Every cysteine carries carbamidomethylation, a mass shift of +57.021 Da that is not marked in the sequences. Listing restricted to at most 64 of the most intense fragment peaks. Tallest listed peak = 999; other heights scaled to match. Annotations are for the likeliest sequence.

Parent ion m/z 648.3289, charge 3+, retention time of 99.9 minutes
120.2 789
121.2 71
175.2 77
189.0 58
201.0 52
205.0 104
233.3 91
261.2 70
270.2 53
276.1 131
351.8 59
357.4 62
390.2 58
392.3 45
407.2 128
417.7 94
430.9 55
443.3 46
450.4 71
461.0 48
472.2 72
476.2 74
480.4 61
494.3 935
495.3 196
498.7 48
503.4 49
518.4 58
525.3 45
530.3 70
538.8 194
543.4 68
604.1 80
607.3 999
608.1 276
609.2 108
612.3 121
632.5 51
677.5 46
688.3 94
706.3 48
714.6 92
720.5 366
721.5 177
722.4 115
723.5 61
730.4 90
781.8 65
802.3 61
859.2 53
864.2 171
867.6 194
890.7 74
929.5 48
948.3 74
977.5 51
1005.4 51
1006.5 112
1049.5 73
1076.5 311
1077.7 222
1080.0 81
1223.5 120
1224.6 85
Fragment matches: {"y1": 175.2, "y2": 276.1, "y3": 407.2, "y4": 494.3, "y5": 607.3, "y6": 720.5, "y7": 867.6, "y15²⁺": 864.2, "b6": 730.4, "b8": 948.3, "b9": 1005.4, "b9²⁺": 503.4, "b10": 1076.5, "b11": 1223.5, "b11²⁺": 612.3, "y3-NH3": 390.2, "y4-H2O": 476.2, "a2": 189.0, "b10²⁺ or y14³⁺": 538.8, "imm. F": 120.2, "y4+i": 495.3, "y5+i": 608.1, "y6+i": 721.5, "b10+i": 1077.7, "b11+i": 1224.6}
Peptide matches:
#1 DTLDREAFGAFILSMTR 99%
Modified residues: none; Error: +1.6 ppm; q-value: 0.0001; Protein's organism: Methylorubrum extorquens; Observed mass: 1941.965 Da; Stretches of unproven order: D1-T2, L3-E6, A7-F8

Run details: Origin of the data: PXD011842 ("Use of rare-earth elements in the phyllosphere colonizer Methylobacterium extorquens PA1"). In terms of species, the sample is from Methylorubrum extorquens PA1. Sample conditions: strain: PA1; material: bacterial cells. Digestion was done with trypsin. Fragmentation was carried out by HCD, with Orbitrap Fusion as the instrument. Fragment masses are of low resolution, good to about 0.5 m/z.